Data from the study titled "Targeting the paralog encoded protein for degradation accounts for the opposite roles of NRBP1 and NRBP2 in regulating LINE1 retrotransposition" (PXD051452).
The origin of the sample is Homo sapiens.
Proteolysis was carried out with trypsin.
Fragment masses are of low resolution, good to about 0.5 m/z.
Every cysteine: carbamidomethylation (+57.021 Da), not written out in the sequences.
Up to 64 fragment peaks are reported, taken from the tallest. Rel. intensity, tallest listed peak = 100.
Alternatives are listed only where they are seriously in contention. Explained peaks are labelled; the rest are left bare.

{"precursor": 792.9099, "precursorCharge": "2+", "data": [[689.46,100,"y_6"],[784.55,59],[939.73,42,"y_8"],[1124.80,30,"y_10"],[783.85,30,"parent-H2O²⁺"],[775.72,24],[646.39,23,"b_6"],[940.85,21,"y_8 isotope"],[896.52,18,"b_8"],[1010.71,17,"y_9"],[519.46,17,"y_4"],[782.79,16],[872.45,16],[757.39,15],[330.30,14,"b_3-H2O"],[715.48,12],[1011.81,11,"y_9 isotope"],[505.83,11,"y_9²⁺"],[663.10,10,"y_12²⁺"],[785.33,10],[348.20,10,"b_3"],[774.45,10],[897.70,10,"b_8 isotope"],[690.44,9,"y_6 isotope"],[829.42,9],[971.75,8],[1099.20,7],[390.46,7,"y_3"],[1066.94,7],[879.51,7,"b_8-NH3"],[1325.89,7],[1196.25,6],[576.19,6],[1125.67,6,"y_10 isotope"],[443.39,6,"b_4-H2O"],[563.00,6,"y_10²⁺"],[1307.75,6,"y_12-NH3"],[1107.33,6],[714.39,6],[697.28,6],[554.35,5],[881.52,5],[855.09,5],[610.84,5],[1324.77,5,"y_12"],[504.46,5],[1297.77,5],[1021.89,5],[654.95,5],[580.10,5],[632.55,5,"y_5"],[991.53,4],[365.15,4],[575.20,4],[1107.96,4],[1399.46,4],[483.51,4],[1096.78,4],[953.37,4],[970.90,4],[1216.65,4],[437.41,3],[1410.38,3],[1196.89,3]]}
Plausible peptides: {"[+26.0157]-YASINAHLGIEQSR": 0.85}
Error: -0.2 ppm; Share of listed intensity explained: 57%; Bonds covered: 9 of 13; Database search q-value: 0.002; Order taken from the database: Y1-A2, H7-L8, Q12-R14